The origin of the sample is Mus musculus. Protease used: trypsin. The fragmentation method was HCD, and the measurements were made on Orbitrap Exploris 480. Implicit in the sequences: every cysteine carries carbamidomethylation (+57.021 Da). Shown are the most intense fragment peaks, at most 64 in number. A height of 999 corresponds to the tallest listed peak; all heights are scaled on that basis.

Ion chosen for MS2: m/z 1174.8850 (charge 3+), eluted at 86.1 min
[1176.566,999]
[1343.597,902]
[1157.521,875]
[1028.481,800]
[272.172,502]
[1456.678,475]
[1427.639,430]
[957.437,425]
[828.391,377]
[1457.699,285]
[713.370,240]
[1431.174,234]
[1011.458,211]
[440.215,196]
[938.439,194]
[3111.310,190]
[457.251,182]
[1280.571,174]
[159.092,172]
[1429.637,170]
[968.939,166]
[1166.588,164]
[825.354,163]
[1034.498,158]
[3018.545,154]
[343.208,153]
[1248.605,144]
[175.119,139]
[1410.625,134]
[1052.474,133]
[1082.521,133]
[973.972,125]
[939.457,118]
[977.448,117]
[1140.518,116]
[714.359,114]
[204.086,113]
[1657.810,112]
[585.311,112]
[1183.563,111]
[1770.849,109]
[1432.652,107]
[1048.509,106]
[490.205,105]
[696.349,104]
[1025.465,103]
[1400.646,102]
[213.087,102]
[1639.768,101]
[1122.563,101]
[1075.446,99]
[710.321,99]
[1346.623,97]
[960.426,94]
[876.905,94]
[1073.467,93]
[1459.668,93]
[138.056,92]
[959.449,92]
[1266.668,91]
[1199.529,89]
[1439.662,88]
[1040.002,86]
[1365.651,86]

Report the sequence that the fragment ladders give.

For the precursor at m/z 1174.8850 in charge state 3+, the neutral mass is 3521.633 Da.

We read the y series from the C-terminus, starting from water plus a proton (19.018):
y1 175.119: +156.101 = R
y2 272.172: +97.053 = P
y3 343.208: +71.036 = A
y4 457.251: +114.043 = N
y5 585.311: +128.060 = Q
y6 713.370: +128.059 = Q
y7 828.391: +115.021 = D
y8 957.437: +129.046 = E
y9 1028.481: +71.044 = A
y10 1157.521: +129.040 = E
y11 1343.597: +186.076 = W
y12 1456.678: +113.081 = L/I
y(n) 1770.849: +314.171 = a gap consistent with K + W
Final y -> MH+: 1751.79 = unidentified residues

b-ion ladder, read starting at the N-terminus, from a single proton (1.007):
b(n) 710.321: +709.314 = unidentified residues
b(n) 825.354: +115.033 = D
b(n) 938.439: +113.085 = L/I
b(n) 1052.474: +114.035 = N
b(n) 1280.571: +228.097 = a gap consistent with D + L/I, or E + V, or M + P, or N + N
b(n) 1427.639: +147.068 = F

b 1427.639 plus y 1770.849 differs from the neutral mass plus two protons by 325.16 = unidentified residues

Combined: <709.314>DLN<228.097>F<325.16><314.171>LWEAEDQQNAPR. These steps give only the mass of each gap. Any L could be I.

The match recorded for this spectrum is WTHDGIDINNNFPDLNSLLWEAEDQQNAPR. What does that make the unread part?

The gap of 709.314 is WTHDGI, calculated 709.318.
The gap of 228.097 is NN, calculated 228.086.
The gap of 325.16 is PDL, calculated 325.164.
The gap of 314.171 is NSL, calculated 314.159.
Its calculated mass is 3521.624 Da, and the precursor gives 3521.633.

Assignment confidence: 99%
Fragment assignments: y11 (1343.597), y10 (1157.521), y9 (1028.481), y2 (272.172), y12 (1456.678), b12 (1427.639), y8 (957.437), y7 (828.391), y6 (713.370), y9-NH3 (1011.458), int. PDLN (440.215), b8 (938.439), y4 (457.251), b11 (1280.571), Imm-W (159.092), b17-NH3++ (968.939), b7 (825.354), y3 (343.208), y1 (175.119), b12-NH3 (1410.625), b9 (1052.474), b17++ (977.448), y5 (585.311), b20++ (1183.563), y15 (1770.849), y18++ (1048.509), int. NNNF (490.205), y6-NH3 (696.349), b18-NH3++ (1025.465), int. PD (213.087), y14-NH3 (1639.768), b6 (710.321), b15++ (876.905), y12-NH3 (1439.662), y18-NH3++ (1040.002)